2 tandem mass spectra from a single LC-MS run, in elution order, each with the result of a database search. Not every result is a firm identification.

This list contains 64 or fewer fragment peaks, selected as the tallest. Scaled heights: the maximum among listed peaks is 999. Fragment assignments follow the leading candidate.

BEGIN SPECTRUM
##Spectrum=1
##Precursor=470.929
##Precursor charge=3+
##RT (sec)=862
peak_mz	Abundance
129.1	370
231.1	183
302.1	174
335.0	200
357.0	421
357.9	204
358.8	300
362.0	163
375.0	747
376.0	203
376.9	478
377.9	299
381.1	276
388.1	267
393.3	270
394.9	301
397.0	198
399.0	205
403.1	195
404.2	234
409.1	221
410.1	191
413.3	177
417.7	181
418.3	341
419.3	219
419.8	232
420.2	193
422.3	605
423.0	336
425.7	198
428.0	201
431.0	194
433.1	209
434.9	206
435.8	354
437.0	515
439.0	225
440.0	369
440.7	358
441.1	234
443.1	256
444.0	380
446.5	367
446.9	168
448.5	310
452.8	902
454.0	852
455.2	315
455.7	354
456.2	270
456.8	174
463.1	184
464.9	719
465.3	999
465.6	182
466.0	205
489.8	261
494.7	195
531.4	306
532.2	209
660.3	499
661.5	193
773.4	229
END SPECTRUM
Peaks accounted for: nothing assigned
Ranking: no confident match

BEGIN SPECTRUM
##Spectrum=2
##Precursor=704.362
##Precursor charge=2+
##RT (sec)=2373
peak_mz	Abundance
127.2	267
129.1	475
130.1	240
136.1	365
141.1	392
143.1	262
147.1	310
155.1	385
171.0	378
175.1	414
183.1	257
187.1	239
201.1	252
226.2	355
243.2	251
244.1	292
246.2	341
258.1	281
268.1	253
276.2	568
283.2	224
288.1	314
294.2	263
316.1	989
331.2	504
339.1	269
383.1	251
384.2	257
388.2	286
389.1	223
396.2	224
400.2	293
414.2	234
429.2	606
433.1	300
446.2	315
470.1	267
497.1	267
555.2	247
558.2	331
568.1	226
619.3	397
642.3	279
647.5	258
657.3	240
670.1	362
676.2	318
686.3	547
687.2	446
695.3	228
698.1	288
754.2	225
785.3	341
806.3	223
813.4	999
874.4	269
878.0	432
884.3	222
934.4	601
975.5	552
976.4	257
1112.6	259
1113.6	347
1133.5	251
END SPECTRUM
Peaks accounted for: nothing assigned
Ranking: no reliable match

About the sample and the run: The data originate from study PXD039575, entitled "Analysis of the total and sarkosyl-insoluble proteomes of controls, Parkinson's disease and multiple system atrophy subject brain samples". Organism of origin: Homo sapiens. Brain extracts (total solubilized or sarkosyl-insoluble) in Laemmli buffer, short SDS-PAGE stacking, in-gel trypsin digestion; nanoLC C18 4-40% gradient over 105 min, Orbitrap Fusion Lumos positive DDA, HCD, ion-trap MS/MS, label-free quantification. The proteins were cleaved with trypsin. The measurements used Orbitrap Fusion Lumos as the mass spectrometer and HCD for fragmentation. Expect fragment mass errors of up to 0.5 m/z.